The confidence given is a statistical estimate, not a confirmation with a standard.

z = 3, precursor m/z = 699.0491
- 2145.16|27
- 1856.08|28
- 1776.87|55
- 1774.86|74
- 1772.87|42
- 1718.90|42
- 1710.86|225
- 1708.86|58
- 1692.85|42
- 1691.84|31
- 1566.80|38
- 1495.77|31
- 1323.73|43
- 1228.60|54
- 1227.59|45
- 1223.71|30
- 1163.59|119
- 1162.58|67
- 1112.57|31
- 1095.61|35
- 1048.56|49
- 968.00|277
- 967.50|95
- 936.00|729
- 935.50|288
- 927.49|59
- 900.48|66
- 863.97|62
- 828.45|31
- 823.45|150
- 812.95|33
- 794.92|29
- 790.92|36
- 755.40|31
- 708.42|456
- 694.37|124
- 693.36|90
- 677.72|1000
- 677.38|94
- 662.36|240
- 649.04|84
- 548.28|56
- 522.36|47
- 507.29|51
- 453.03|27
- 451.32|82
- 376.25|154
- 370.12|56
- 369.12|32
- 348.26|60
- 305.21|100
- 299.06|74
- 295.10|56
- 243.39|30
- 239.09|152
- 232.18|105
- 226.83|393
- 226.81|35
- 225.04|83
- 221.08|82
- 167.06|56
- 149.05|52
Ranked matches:
1. (+304.21)-AMGEM(+15.99)K(+304.21)N(+0.98)GEAK(+304.21) [99%]
Elemental formula: C70[13C]21H154N16[15N]6O28S2 | Calculated mass: 2094.1271 Da | Error: -0.8 ppm | Bonds covered: 7 of 10 | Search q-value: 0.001 | Measured neutral mass: 2094.125 Da | Order not fixed by the main ion series: G3-E4, M5-K6, G8-E9
Peaks accounted for:
- 2145.16|27 ?
- 1856.08|28 ?
- 1776.87|55 ?
- 1774.86|74 ?
- 1772.87|42 ?
- 1718.90|42 ?
- 1710.86|225 ?
- 1708.86|58 ?
- 1692.85|42 ?
- 1691.84|31 ?
- 1566.80|38 ?
- 1495.77|31 ?
- 1323.73|43 b_7-CH4SO
- 1228.60|54 ?
- 1227.59|45 ?
- 1223.71|30 ?
- 1163.59|119 ?
- 1162.58|67 ?
- 1112.57|31 ?
- 1095.61|35 ?
- 1048.56|49 ?
- 968.00|277 ?
- 967.50|95 ?
- 936.00|729 ?
- 935.50|288 ?
- 927.49|59 ?
- 900.48|66 ?
- 863.97|62 ?
- 828.45|31 ?
- 823.45|150 y_5
- 812.95|33 ?
- 794.92|29 y_9^2
- 790.92|36 ?
- 755.40|31 ?
- 708.42|456 y_4
- 694.37|124 b_7^2
- 693.36|90 b_4
- 677.72|1000 parent-CH4SO^3
- 677.38|94 ?
- 662.36|240 ?
- 649.04|84 ?
- 548.28|56 ?
- 522.36|47 y_2
- 507.29|51 b_2
- 453.03|27 ?
- 451.32|82 y_1
- 376.25|154 b_1
- 370.12|56 ?
- 369.12|32 ?
- 348.26|60 a_1
- 305.21|100 whole tag
- 299.06|74 ?
- 295.10|56 ?
- 243.39|30 ?
- 239.09|152 ?
- 232.18|105 ?
- 226.83|393 ?
- 226.81|35 ?
- 225.04|83 ?
- 221.08|82 ?
- 167.06|56 ?
- 149.05|52 ?

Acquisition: Proteins were subjected to digestion with trypsin. The data come from Orbitrap Fusion Lumos.